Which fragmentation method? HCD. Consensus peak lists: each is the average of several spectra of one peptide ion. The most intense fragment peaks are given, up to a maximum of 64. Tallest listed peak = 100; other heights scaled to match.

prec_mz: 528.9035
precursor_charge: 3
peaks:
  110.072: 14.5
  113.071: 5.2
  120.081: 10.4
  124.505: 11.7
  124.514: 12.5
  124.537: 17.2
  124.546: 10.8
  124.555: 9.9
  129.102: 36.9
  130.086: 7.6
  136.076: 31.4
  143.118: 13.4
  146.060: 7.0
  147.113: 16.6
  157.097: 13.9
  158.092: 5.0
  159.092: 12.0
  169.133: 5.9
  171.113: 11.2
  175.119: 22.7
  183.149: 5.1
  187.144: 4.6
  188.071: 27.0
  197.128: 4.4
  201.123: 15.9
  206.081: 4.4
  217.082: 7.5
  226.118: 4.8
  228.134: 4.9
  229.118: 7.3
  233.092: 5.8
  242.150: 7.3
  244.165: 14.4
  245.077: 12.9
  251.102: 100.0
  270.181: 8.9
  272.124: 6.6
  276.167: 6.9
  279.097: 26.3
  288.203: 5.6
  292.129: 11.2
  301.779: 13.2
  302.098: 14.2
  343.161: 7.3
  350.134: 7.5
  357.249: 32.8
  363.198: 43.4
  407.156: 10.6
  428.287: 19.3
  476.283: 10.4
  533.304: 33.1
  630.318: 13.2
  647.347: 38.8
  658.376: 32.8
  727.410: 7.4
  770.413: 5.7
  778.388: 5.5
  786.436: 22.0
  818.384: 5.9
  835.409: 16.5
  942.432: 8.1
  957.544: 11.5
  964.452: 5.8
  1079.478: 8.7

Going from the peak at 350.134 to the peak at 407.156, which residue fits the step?
The interval measures 57.022 and matches glycine (G), residue mass 57.021.

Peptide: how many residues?
Number of residues: 15.

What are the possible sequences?
DYAGVDEGMNGLSTR, almost certain, 99%

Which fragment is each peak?
int. GV-28: 129.102
immonium Y: 136.076
int. GL-28: 143.118
int. GV: 157.097
y1-17: 158.092
int. GL: 171.113
y1: 175.119
int. LS: 201.123
int. DE-28: 217.082
int. AGV: 228.134
int. DE: 245.077
a2: 251.102
int. GVD: 272.124
y2: 276.167
b2: 279.097
int. YAG: 292.129
int. DEG: 302.098
int. AGVD: 343.161
b3: 350.134
y3: 363.198
b4: 407.156
y4: 476.283
y5: 533.304
y6-17: 630.318
y6: 647.347
y7: 778.388
y8-17: 818.384
y8: 835.409
y9: 964.452
y10: 1079.478

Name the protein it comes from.
Serine/threonine kinase YeaG (yeaG, P0ACY3), residues 408 to 422.

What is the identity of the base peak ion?
The signal at m/z 251.102 corresponds to a2, namely the first 2 residues (DY), charge 1+, minus CO.

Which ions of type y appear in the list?
y1, y2, y3, y4, y5, y6, y7, y8, y9 and y10.

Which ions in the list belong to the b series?
b2, b3 and b4.